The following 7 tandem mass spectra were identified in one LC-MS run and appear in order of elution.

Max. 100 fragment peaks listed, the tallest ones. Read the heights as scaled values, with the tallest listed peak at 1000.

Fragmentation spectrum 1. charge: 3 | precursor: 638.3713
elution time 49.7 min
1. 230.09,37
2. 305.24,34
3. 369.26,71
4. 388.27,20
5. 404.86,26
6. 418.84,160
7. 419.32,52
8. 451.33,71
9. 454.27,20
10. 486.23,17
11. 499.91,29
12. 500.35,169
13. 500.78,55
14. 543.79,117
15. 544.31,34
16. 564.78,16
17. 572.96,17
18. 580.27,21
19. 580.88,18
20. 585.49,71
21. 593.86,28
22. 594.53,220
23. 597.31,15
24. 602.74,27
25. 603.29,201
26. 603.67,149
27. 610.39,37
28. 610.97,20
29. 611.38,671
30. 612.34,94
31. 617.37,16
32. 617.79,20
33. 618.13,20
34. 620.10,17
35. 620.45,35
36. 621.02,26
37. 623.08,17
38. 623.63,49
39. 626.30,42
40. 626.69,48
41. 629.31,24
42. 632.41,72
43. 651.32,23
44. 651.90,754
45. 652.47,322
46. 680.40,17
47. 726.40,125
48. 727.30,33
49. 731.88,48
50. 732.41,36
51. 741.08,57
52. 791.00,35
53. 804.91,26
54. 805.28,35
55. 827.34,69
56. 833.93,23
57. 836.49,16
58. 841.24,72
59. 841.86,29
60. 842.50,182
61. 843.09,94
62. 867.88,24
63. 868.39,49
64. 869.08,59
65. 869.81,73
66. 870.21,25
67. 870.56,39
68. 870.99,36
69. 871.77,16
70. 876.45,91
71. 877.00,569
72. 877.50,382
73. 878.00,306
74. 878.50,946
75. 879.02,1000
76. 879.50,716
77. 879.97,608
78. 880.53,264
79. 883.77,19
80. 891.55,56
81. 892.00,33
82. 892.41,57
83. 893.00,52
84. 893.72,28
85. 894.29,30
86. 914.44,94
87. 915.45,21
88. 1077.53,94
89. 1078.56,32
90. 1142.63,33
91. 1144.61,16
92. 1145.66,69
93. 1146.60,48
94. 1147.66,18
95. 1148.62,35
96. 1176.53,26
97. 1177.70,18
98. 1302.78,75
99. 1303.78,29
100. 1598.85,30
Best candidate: (tmtpro)-K(tmtpro)VYSTN(deam)C(cam)K(tmtpro)
Confidence: 99%
Precursor mass error: +0.6 ppm; From protein: Phosphate-binding protein (KY5_3809, A0A291QBG6); Observed mass: 1912.092 Da
Fragment annotation:
* 451.33 = y1 +K(tmtpro)
* 611.38 = y2 +C(cam)
* 726.40 = y3 +N(deam)
* 914.44 = y5 +ST
* 1077.53 = y6 +Y
* 1176.53 = y7 +V
* 369.26 = b1++ +(tmtpro)-K(tmtpro)
* 418.84 = b2++ +V
* 500.35 = b3++ +Y
* 543.79 = b4++ +S
* 594.53 = b5++ +T
* 1302.78 = b6 +N(deam)
* 651.90 = b6++
* 731.88 = b7++ +C(cam)
* 612.34 = y2 M+1
* 727.30 = y3 M+1
* 915.45 = y5 M+1
* 1078.56 = y6 M+1
* 1177.70 = y7 M+1
* 1303.78 = b6 M+1

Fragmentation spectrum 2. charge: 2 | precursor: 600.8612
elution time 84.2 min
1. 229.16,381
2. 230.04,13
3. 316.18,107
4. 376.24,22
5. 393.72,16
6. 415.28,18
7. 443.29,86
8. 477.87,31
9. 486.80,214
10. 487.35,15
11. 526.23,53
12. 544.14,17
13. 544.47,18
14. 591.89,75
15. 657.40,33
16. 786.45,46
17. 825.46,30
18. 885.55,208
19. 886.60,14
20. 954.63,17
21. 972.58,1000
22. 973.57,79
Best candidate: (tmtpro)-APALEVSPL
Confidence: 99%
Precursor mass error: -0.7 ppm; From protein: Dihydrolipoamide acetyltransferase component of pyruvate dehydrogenase complex (KY5_2166, A0A291Q6W9); Observed mass: 1199.708 Da
Fragment annotation:
* 229.16 = y2 +PL
* 316.18 = y3 +S
* 415.28 = y4 +V
* 825.46 = y8
* 376.24 = b1 +(tmtpro)-A
* 786.45 = b5
* 885.55 = b6 +V
* 972.58 = b7 +S
* 954.63 = b7-H2O
* 591.89 = parent-H2O++
* 886.60 = b6 M+1
* 973.57 = b7 M+1

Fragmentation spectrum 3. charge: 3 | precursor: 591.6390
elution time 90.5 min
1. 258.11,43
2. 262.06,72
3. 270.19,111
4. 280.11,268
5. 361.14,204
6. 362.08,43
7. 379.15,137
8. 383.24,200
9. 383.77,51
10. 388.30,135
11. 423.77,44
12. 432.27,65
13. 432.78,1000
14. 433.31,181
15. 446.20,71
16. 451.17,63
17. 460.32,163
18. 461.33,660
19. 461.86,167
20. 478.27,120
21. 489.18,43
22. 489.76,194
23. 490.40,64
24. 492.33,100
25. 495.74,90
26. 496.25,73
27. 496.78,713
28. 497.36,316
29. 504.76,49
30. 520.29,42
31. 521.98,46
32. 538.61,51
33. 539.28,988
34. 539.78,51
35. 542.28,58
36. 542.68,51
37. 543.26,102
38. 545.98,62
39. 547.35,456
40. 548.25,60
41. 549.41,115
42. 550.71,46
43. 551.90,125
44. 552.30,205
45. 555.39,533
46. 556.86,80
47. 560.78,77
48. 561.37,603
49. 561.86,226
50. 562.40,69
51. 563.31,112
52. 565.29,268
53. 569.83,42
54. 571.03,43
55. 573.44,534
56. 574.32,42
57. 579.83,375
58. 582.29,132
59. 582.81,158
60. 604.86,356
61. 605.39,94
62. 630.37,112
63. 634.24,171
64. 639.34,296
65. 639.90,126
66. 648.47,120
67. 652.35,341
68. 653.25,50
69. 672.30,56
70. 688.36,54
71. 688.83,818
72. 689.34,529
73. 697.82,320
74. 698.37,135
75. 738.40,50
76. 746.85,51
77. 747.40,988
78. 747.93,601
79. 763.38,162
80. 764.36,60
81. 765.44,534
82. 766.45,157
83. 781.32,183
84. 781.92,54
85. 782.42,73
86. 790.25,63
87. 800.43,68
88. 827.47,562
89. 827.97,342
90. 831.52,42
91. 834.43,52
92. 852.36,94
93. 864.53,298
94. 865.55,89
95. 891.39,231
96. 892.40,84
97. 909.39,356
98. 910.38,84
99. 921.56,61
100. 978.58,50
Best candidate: (tmtpro)-FAELVGAESSVVC(cam)T
Confidence: 99%
Precursor mass error: -2.0 ppm; From protein: Probable subtilase-type protease inhibitor (sti, A0A291Q0S2); Observed mass: 1771.895 Da
Fragment annotation:
* 280.11 = y2 +C(cam)T
* 379.15 = y3 +V
* 478.27 = y4 +V
* 565.29 = y5 +S
* 781.32 = y7 +ES
* 852.36 = y8 +A
* 909.39 = y9 +G
* 765.44 = b4
* 864.53 = b5 +V
* 921.56 = b6 +G
* 496.78 = b7++ +A
* 561.37 = b8++ +E
* 604.86 = b9++ +S
* 648.47 = b10++ +S
* 697.82 = b11++ +V
* 827.47 = b13++ +VC(cam)
* 262.06 = y2-H2O
* 361.14 = y3-H2O
* 763.38 = y7-H2O
* 891.39 = y9-H2O
* 639.34 = b10-H2O++
* 652.35 = y6 or b3
* 747.40 = b12++ or b4-H2O
* 362.08 = y3-H2O M+1
* 764.36 = y7-H2O M+1
* 766.45 = b4 M+1
* 865.55 = b5 M+1
* 892.40 = y9-H2O M+1
* 910.38 = y9 M+1

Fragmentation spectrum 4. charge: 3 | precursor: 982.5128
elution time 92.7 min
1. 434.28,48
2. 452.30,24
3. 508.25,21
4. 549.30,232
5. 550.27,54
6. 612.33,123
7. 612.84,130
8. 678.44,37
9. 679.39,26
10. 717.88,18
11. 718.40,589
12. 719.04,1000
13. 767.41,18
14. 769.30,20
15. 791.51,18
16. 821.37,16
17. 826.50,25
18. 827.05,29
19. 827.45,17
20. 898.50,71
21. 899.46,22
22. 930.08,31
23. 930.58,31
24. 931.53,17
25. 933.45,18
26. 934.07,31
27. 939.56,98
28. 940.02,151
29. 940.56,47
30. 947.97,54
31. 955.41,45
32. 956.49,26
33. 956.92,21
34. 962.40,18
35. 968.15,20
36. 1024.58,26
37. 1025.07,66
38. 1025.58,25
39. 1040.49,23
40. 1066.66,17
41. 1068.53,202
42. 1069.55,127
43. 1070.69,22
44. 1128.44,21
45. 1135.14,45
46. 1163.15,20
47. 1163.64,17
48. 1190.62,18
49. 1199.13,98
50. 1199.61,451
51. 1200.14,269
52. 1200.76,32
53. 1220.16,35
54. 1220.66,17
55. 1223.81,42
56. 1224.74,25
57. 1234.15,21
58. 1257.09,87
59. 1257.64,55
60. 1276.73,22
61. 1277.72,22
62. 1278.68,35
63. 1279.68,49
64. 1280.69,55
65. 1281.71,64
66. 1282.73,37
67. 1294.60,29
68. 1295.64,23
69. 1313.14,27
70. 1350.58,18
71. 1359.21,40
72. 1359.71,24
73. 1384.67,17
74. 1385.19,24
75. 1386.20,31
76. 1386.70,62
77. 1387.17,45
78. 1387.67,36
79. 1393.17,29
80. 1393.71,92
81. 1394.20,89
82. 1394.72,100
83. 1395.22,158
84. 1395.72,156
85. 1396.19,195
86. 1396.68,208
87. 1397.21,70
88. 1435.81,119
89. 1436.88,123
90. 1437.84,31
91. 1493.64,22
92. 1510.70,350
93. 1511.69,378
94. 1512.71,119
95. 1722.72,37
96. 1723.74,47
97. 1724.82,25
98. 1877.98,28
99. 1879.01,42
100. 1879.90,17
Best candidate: (tmtpro)-EN(deam)GYEGLPETDPDK(tmtpro)LGIWFR
Confidence: 99%
Precursor mass error: +2.1 ppm; From protein: Adenosine deaminase (add, A0A291QEQ8); Observed mass: 2944.517 Da
Fragment annotation:
* 508.25 = y3 +WFR
* 678.44 = y5 +GI
* 791.51 = y6 +L
* 1223.81 = y7 +K(tmtpro)
* 612.84 = y7++
* 1435.81 = y9 +PD
* 718.40 = y9++
* 826.50 = y11++ +TD
* 1877.98 = y13 +PE
* 939.56 = y13++
* 1024.58 = y15++ +GL
* 1199.61 = y18++ +GYE
* 1257.09 = y19++ +N(deam)
* 434.28 = b1 +(tmtpro)-E
* 549.30 = b2 +N(deam)
* 898.50 = b5 +GYE
* 955.41 = b6 +G
* 1068.53 = b7 +L
* 1294.60 = b9 +PE
* 1395.72 = b10 +T
* 1510.70 = b11 +D
* 1722.72 = b13 +PD
* 1386.20 = b19++
* 1493.64 = b11-NH3
* 1040.49 = a7
* 550.27 = b2 M+1
* 899.46 = b5 M+1
* 956.49 = b6 M+1
* 1069.55 = b7 M+1
* 1224.74 = y7 M+1
* 1295.64 = b9 M+1
* 1436.88 = y9 M+1
* 1511.69 = b11 M+1
* 1723.74 = b13 M+1

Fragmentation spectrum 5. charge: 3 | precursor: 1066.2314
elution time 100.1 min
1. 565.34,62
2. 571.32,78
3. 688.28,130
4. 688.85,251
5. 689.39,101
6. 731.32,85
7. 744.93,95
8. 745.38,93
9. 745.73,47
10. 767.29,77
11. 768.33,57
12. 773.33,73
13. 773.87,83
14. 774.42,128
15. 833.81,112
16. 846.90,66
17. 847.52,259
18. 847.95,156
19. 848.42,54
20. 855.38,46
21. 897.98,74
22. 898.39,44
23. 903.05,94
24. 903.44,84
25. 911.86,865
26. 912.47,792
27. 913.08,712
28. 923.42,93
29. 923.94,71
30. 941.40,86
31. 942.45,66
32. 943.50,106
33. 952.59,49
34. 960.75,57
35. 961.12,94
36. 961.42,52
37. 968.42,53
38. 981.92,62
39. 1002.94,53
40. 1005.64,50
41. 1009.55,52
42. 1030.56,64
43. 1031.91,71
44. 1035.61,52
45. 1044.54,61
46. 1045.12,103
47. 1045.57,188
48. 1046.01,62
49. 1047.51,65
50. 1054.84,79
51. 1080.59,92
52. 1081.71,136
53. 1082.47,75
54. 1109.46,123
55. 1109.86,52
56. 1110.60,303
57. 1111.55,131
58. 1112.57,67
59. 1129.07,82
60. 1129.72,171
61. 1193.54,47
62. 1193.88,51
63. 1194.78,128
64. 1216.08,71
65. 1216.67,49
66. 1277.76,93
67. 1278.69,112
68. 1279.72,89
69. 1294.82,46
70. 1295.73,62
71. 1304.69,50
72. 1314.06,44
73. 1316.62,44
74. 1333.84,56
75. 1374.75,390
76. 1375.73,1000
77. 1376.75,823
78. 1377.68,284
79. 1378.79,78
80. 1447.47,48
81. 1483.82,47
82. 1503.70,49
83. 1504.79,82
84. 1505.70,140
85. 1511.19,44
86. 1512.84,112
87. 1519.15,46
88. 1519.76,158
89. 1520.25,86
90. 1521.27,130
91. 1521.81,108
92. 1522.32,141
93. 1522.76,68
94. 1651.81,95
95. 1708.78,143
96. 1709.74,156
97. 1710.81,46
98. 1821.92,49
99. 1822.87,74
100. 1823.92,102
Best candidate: (tmtpro)-FLSDTVLLTGHGFEPPAPAPSWGPLER selected as M+1
Confidence: 99%
From protein: CobN component of cobalt chelatase involved in B12 biosynthesis (KY5_6081c, A0A291QHA5); Observed mass: 3195.672 Da (M+1 peak)
Fragment annotation:
* 571.32 = y5
* 941.40 = y8 +PSW
* 1109.46 = y10 +PA
* 1277.76 = y12 +PA
* 1374.75 = y13 +P
* 688.28 = y13++
* 1503.70 = y14 +E
* 565.34 = b2 +(tmtpro)-FL
* 767.29 = b4 +SD
* 1080.59 = b7 +TVL
* 1193.88 = b8 +L
* 1294.82 = b9 +T
* 744.93 = b11++ +GH
* 846.90 = b13++ +GF
* 1821.92 = b14 +E
* 911.86 = b14++
* 1511.19 = b26++
* 1333.84 = b10-H2O
* 923.42 = y17++ or y8-H2O
* 942.45 = y8 M+1

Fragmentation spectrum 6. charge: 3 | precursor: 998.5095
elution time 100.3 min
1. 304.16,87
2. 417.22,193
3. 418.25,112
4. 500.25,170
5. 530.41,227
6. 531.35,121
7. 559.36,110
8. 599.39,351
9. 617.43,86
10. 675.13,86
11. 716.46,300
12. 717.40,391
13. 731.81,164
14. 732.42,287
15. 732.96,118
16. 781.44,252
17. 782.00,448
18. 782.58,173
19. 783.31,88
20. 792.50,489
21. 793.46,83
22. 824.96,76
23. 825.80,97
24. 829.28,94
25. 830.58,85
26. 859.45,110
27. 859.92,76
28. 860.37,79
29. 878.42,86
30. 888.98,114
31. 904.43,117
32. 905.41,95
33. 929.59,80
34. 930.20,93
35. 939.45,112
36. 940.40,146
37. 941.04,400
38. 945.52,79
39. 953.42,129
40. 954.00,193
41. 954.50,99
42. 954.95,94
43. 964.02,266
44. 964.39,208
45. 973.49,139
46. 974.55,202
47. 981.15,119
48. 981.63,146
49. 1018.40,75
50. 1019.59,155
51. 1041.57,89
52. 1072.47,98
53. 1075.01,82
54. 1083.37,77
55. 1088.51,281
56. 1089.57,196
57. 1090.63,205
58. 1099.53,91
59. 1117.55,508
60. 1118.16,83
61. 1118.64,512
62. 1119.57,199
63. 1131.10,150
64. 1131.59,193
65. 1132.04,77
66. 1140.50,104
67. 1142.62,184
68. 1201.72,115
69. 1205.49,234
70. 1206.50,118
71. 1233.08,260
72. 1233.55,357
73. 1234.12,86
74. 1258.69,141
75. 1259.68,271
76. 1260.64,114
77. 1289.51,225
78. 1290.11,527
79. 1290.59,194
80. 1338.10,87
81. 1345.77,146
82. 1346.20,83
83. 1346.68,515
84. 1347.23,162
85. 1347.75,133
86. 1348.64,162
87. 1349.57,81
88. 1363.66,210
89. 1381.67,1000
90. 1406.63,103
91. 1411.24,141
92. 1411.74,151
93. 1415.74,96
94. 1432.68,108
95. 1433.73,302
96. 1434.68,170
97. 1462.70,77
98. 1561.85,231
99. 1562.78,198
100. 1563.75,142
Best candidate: (tmtpro)-VVDDGN(deam)LVC(cam)AGGVSSGIDGSLWLLER
Confidence: 95%
Precursor mass error: -2.3 ppm; From protein: ThiJ/PfpI family protein (KY5_7926c, A0A291QN69); Observed mass: 2992.507 Da
Fragment annotation:
* 304.16 = y2 +ER
* 417.22 = y3 +L
* 530.41 = y4 +L
* 716.46 = y5 +W
* 973.49 = y8 +GSL
* 1088.51 = y9 +D
* 1201.72 = y10 +I
* 1258.69 = y11 +G
* 1345.77 = y12 +S
* 1018.40 = b7
* 1117.55 = b8 +V
* 1348.64 = b10 +C(cam)A
* 1462.70 = b12 +GG
* 1561.85 = b13 +V
* 781.44 = b13++
* 824.96 = b14++ +S
* 953.42 = b17++ +SGI
* 1083.37 = b20++ +DGS
* 1415.74 = y13-NH3
* 1259.68 = b9-H2O
* 1089.57 = y9 M+1
* 1349.57 = b10 M+1
* 1562.78 = b13 M+1

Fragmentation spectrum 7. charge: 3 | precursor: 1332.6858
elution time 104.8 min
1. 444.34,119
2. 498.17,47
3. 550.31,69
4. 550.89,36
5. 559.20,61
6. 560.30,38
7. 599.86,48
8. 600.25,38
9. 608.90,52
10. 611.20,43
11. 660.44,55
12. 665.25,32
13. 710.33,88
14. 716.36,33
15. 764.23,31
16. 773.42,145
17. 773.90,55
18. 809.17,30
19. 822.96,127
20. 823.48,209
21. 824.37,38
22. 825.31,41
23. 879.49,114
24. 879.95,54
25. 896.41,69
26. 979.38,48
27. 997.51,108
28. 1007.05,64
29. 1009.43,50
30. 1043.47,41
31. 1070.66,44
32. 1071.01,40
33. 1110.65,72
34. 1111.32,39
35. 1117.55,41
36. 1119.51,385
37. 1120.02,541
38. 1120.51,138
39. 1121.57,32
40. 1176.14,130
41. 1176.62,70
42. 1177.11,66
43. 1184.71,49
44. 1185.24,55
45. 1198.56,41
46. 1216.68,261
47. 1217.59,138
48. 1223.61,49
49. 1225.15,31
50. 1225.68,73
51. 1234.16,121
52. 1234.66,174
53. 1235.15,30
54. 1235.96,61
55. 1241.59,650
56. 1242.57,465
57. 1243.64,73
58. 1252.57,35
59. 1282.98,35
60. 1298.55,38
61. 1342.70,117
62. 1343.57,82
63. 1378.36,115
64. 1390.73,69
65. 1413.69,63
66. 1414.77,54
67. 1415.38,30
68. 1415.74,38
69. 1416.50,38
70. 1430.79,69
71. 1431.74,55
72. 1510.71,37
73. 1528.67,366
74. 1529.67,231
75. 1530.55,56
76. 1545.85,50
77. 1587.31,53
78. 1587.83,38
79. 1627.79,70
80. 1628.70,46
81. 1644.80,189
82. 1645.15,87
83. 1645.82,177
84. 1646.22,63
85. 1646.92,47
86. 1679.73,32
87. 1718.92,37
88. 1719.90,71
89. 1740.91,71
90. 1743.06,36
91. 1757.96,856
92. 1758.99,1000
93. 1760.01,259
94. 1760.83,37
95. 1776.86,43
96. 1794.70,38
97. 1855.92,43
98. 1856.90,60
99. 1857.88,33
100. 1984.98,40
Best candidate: (tmtpro)-GNLALENTVLTDVLPEGVDLVDATPTGYTYDPATR selected as M+1
Confidence: 98%
From protein: Viral protein TPX (KY5_3329c, A0A291QA24); Observed mass: 3995.036 Da (M+1 peak)
Fragment annotation:
* 444.34 = y4
* 559.20 = y5 +D
* 823.48 = y7 +TY
* 1043.47 = y9 +GY
* 1241.59 = y11 +PT
* 1342.70 = y12 +T
* 1413.69 = y13 +A
* 1528.67 = y14 +D
* 1855.92 = y17 +DLV
* 1120.02 = y21++
* 1176.14 = y22++ +L
* 660.44 = b4
* 773.42 = b5 +L
* 1117.55 = b8 +ENT
* 1216.68 = b9 +V
* 1430.79 = b11 +LT
* 1545.85 = b12 +D
* 1644.80 = b13 +V
* 822.96 = b13++
* 1757.96 = b14 +L
* 879.49 = b14++
* 1184.71 = b20++
* 1234.66 = b21++ +V
* 1718.92 = b30++
* 1223.61 = y11-H2O
* 1510.71 = y14-H2O
* 997.51 = y19-H2O++
* 824.37 = y7 M+1
* 1217.59 = b9 M+1
* 1242.57 = y11 M+1
* 1343.57 = y12 M+1
* 1414.77 = y13 M+1
* 1431.74 = b11 M+1
* 1529.67 = y14 M+1
* 1758.99 = b14 M+1
* 1856.90 = y17 M+1

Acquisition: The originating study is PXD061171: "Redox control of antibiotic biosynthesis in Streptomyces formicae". Organism of origin: Streptomyces formicae. Recorded for this sample: material: whole-cell biomass; medium: SFM agar; time: 5 days growth. The peptides come from proteins digested with trypsin. Mass spectrometer Orbitrap Eclipse, fragmentation CID. Fragment masses are of low resolution, good to about 0.5 m/z.